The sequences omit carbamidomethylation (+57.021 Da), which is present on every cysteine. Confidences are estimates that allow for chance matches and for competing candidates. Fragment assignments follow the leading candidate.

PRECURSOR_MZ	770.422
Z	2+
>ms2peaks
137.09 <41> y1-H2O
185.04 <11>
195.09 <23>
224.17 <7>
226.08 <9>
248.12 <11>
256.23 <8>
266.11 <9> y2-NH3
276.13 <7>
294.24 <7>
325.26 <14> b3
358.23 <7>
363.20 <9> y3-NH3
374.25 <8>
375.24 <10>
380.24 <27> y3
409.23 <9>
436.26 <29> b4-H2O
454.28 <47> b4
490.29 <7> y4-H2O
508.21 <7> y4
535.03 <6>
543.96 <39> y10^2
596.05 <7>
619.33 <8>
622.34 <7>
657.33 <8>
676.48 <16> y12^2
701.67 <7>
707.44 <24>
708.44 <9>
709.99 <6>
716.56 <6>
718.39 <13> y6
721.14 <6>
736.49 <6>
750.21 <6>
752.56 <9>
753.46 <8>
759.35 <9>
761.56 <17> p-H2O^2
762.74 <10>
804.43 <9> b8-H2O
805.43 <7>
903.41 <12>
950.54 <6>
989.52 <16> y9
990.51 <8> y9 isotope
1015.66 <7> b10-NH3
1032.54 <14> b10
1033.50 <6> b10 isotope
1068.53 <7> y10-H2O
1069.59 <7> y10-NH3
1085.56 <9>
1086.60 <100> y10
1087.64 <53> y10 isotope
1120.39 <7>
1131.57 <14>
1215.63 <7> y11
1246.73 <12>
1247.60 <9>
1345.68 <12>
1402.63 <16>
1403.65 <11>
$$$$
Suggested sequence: TSK[+8.0142]EPPSSPLQPQK[+8.0142] [99%]
Modified residues: a heavy SILAC label on K3 and a heavy SILAC label on K14 | Monoisotopic mass: 1538.8275 Da | Matched intensity: 58%

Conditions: This sample is of Homo sapiens origin. The instrument in this experiment was Orbitrap Fusion. MS2 resolution: low (0.5 m/z tolerance).